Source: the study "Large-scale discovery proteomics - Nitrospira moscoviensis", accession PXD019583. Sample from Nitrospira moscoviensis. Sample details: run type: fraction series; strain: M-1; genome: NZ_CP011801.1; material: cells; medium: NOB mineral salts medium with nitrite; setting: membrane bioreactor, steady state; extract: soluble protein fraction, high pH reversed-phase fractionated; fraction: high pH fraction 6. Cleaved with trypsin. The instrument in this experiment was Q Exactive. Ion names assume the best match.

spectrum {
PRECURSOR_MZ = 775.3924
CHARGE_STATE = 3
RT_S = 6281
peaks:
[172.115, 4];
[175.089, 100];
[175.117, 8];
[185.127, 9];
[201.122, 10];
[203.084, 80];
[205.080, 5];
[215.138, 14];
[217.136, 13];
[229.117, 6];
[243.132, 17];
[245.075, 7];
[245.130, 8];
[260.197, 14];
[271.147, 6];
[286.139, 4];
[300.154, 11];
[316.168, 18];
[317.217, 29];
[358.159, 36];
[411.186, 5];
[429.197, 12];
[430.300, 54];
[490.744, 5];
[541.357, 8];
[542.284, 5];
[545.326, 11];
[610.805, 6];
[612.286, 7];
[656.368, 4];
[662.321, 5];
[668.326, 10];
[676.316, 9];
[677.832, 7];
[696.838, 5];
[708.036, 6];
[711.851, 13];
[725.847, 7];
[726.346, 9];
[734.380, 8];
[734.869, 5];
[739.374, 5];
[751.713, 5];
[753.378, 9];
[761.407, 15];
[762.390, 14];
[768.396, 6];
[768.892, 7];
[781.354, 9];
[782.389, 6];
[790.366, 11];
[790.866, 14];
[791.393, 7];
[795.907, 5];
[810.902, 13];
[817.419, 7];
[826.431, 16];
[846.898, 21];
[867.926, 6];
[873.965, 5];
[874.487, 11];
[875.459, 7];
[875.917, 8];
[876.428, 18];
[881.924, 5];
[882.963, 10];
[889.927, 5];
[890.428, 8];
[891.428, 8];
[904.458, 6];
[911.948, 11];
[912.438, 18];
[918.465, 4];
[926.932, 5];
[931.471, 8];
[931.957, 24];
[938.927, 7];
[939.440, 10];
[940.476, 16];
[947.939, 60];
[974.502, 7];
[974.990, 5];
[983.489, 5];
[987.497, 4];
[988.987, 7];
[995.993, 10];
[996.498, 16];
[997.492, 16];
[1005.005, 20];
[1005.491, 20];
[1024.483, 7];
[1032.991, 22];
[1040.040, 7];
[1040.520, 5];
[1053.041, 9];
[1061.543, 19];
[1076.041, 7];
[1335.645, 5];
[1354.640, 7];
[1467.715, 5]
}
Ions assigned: 175.089 [a2]; 185.127 [internal IA]; 201.122 [internal IS]; 203.084 [b2]; 215.138 [internal LT]; 217.136 [internal ML-CO]; 229.117 [internal DI]; 243.132 [internal LE]; 245.075 [internal ED]; 245.130 [internal ML]; 260.197 [y2]; 286.139 [internal DLG]; 300.154 [internal DIA]; 316.168 [b3]; 317.217 [y3]; 358.159 [internal LED]; 429.197 [internal EDIA]; 430.300 [y4]; 545.326 [y5]; 677.832 [y13²⁺]; 708.036 [y20³⁺]; 725.847 [y14-NH3²⁺]; 726.346 [b7-H2O]; 734.380 [y14²⁺]; 751.713 [y21³⁺]; 781.354 [y7-H2O]; 782.389 [y15-NH3²⁺]; 817.419 [y16-H2O²⁺]; 826.431 [y16²⁺]; 873.965 [y17-H2O²⁺]; 882.963 [y17²⁺]; 912.438 [y8]; 931.471 [y18-H2O²⁺]; 931.957 [y18-NH3²⁺]; 940.476 [y18²⁺]; 995.993 [y19-H2O²⁺]; 996.498 [y19-NH3²⁺]; 1005.005 [y19²⁺]; 1053.041 [y20-NH3²⁺]; 1061.543 [y20²⁺]; 1354.640 [y13]; 1467.715 [y14]
Proposed sequence: AMLEDIAILTGGQVISEDLGIK and a calcium ion in place of two protons (+37.947 Da), position not fixed by the fragments, fairly confident
Taxon: Nitrospira moscoviensis
Neutral mass: 2323.155 Da